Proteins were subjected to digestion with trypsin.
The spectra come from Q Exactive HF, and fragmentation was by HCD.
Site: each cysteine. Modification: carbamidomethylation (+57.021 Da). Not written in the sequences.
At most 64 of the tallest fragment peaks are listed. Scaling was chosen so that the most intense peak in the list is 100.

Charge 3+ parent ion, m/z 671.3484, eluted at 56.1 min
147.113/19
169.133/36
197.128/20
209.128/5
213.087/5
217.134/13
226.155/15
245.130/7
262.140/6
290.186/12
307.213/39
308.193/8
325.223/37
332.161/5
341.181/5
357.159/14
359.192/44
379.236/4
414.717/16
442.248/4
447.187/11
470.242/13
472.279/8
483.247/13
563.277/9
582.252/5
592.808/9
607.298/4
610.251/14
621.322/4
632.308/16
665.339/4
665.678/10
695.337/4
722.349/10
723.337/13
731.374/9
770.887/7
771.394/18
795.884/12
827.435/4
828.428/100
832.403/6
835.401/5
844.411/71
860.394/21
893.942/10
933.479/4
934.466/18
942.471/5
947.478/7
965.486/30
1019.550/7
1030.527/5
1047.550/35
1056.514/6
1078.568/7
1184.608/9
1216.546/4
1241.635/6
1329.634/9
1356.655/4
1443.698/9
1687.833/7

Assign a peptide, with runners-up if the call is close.
KPVPFSDYIHPVCLPDK
Certainty: confident, 99%

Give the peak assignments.
147.113 y1+
169.133 internal PV-CO
197.128 internal PV
209.128 b2-NH3+
213.087 internal PD
217.134 internal PF-CO
226.155 b2+
245.130 internal PF
262.140 y2+
307.213 b3-H2O+
308.193 b3-NH3+
325.223 b3+
332.161 internal PFS
341.181 y3-H2O+
357.159 internal PVC
359.192 y3+
414.717 y7++
447.187 internal PFSD
470.242 internal PVCL
472.279 y4+
483.247 y8++
563.277 y14+++
592.808 b10++
610.251 internal PFSDY
621.322 y10++
632.308 y5+
665.339 p-H2O+++
665.678 p-NH3+++
722.349 y12++
723.337 internal PFSDYI
731.374 y6+
770.887 b13++
795.884 y13++
828.428 y7+
835.401 y14-H2O++
844.411 y14++
893.942 y15++
934.466 b8+
942.471 y16++
947.478 y8-H2O+
965.486 y8+
1019.550 a9+
1030.527 b9-NH3+
1047.550 b9+
1078.568 y9+
1184.608 b10+
1241.635 y10+
1356.655 y11+
1443.698 y12+